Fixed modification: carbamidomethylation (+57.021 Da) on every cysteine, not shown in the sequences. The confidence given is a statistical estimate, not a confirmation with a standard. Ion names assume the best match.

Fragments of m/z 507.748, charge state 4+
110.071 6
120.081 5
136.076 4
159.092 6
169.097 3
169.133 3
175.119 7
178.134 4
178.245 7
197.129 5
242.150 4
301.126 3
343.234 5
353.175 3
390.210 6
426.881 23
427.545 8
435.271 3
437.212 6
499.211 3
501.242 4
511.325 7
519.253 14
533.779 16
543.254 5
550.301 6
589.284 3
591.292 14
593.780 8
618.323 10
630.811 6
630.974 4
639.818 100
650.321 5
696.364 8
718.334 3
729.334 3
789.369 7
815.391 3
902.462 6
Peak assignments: 110.071 is imm(H) | 120.081 is imm(F) | 136.076 is imm(Y) | 159.092 is imm(W) | 175.119 is y1 | 301.126 is b2 | 435.271 is y3 | 543.254 is b4 | 593.780 is y10^2+ | 650.321 is y11^2+ | 729.334 is b5
Peptide call: HYIEWIELQASGQFLR and a calcium ion in place of two protons (+37.947 Da), position not fixed by the fragments (confidence 0.40) or anything else (confidence 0.60)
Precursor neutral mass: 2026.963 Da

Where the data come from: Species sampled: Moorella thermoacetica ATCC 39073. The sample: strain: ATCC 39073. enzyme=trypsin. Instrument: Orbitrap Fusion Lumos; fragmentation: HCD.